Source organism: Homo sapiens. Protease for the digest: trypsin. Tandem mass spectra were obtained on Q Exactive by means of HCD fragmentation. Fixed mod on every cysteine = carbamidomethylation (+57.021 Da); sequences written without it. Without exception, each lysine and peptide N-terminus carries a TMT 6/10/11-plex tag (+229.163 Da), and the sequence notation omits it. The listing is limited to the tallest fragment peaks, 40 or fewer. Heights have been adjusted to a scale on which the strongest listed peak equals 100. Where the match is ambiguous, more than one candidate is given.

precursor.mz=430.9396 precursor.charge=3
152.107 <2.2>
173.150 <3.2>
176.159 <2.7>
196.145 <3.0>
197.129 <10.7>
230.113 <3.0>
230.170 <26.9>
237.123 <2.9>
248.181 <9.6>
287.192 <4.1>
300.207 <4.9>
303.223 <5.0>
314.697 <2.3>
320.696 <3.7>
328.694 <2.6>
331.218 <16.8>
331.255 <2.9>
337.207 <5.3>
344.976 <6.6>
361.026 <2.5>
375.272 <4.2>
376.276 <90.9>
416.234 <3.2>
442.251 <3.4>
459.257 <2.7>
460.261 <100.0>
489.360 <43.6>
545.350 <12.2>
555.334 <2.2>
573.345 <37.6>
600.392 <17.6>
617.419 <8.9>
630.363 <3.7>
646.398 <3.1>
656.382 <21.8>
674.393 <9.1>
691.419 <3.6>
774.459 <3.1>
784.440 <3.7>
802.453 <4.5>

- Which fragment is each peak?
  376.276  y1
489.360  y2
617.419  y3
331.218  b1
460.261  b2
573.345  b3
674.393  b4
802.453  b5
600.392  y3-17
442.251  b2-18
555.334  b3-18
656.382  b4-18
784.440  b5-18
303.223  a1
545.350  a3
646.398  a4
774.459  a5
230.113  int TQ
230.170  whole tag

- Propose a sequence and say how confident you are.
  TELTQIK (0.99)

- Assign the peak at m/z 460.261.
  The identity of the m/z 460.261 peak is b2: the first 2 residues (TE), charge 1+.

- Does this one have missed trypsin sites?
  The peptide contains none.